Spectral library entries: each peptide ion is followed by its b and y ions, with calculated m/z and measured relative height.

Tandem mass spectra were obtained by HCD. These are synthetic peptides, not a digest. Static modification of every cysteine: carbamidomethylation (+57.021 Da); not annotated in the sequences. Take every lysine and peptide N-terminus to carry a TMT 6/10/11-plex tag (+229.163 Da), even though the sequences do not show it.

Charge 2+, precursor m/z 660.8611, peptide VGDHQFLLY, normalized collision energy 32
295.165	30	y2
319.677	30	b4++
383.706	919	b5++
457.240	999	b6++
501.287	70	b3
513.782	380	b7++
570.324	40	b8++
638.346	150	b4
766.405	60	b5
913.473	30	b6
1026.557	20	b7

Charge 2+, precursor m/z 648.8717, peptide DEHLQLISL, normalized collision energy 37
110.071	20	immonium H
219.134	40	y2
345.197	40	b1
362.695	200	b4++
426.724	999	b5++
474.240	70	b2
483.266	130	b6++
611.299	220	b3
724.383	130	b4
852.441	40	b5
965.525	10	b6

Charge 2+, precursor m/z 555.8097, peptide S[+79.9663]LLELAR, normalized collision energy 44
175.119	999	y1
246.156	100	y2
359.240	360	y3
397.169	120	b1
488.283	120	y4
510.253	30	b2
601.367	160	y5
623.337	80	b3
714.451	110	y6
752.379	110	b4
865.463	20	b5